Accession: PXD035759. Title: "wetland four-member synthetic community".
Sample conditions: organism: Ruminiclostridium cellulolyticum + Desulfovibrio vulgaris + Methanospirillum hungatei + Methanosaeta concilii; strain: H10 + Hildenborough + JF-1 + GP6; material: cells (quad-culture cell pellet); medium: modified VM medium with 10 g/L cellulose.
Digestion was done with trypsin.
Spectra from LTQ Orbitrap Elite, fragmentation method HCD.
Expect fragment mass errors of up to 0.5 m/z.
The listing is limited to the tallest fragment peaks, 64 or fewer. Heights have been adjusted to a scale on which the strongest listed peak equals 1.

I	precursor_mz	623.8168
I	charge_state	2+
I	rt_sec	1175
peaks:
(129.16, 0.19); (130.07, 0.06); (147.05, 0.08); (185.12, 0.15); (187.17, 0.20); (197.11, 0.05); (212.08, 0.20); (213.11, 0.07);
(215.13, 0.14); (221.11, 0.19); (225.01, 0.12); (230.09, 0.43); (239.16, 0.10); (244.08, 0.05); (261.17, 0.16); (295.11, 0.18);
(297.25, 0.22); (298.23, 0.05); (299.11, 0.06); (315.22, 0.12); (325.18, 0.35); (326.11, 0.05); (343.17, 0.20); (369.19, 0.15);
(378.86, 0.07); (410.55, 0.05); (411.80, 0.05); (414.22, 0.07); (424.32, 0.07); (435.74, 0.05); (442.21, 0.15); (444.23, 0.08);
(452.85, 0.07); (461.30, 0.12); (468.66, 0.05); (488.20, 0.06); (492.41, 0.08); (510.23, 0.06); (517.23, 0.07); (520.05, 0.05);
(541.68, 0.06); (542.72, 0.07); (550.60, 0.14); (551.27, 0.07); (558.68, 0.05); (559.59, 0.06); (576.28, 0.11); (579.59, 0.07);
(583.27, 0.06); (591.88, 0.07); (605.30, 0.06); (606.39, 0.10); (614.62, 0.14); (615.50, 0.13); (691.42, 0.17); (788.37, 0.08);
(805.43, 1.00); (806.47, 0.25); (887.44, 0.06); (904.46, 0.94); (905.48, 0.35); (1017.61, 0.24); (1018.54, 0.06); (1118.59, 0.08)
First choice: GATLVNDDSLNK
Chance of being right: 99%
Formula: C51H87N15O21
Matched intensity: 62%
Cleavages seen: 9 of 11
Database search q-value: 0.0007
Protein match: SLH domain-containing protein (Ccel_3398, B8I1Q1)
Location: 592-603
Neutral mass: 1245.619 Da
Cleavage: one end was not made by the enzyme
Identified fragments: {"129.16": "b2 or y1-H2O", "147.05": "y1", "212.08": "b3-H2O", "230.09": "b3", "244.08": "y2-NH3", "261.17": "y2", "315.22": "a4", "325.18": "b4-H2O", "343.17": "b4", "414.22": "a5", "424.32": "b5-H2O", "442.21": "b5", "444.23": "y4-NH3", "452.85": "y8²⁺", "461.30": "y4", "576.28": "y5", "691.42": "y6", "788.37": "y7-NH3", "805.43": "y7", "806.47": "y7+i", "887.44": "y8-NH3", "904.46": "y8", "905.48": "y8+i", "1017.61": "y9", "1018.54": "y9+i", "1118.59": "y10"}